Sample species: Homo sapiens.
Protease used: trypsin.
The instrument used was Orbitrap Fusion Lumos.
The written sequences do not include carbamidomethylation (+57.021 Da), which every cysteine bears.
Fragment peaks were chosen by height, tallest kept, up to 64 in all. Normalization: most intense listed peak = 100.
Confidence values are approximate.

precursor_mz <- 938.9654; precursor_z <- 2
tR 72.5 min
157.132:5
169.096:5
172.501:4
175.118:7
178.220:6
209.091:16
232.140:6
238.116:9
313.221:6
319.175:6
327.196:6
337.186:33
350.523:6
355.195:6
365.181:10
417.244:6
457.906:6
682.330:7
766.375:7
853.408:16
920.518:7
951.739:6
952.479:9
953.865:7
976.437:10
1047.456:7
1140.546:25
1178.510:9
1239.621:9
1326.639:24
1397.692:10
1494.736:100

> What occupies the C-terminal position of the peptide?
R, that is, arginine.

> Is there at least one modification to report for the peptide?
Nope.

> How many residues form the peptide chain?
Length: 18 residues.

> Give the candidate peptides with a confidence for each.
EPGVPASVSTVSYGELER (confident, 99%)

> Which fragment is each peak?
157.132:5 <unassigned>
169.096:5 <PA internal>
172.501:4 <unassigned>
175.118:7 <y1>
178.220:6 <unassigned>
209.091:16 <b2-H2O>
232.140:6 <unassigned>
238.116:9 <unassigned>
313.221:6 <unassigned>
319.175:6 <unassigned>
327.196:6 <unassigned>
337.186:33 <unassigned>
350.523:6 <unassigned>
355.195:6 <VPAS internal>
365.181:10 <b4-H2O>
417.244:6 <y3>
457.906:6 <unassigned>
682.330:7 <unassigned>
766.375:7 <y6>
853.408:16 <y7>
920.518:7 <unassigned>
951.739:6 <unassigned>
952.479:9 <y8>
953.865:7 <unassigned>
976.437:10 <unassigned>
1047.456:7 <unassigned>
1140.546:25 <y10>
1178.510:9 <unassigned>
1239.621:9 <y11>
1326.639:24 <y12>
1397.692:10 <y13>
1494.736:100 <y14>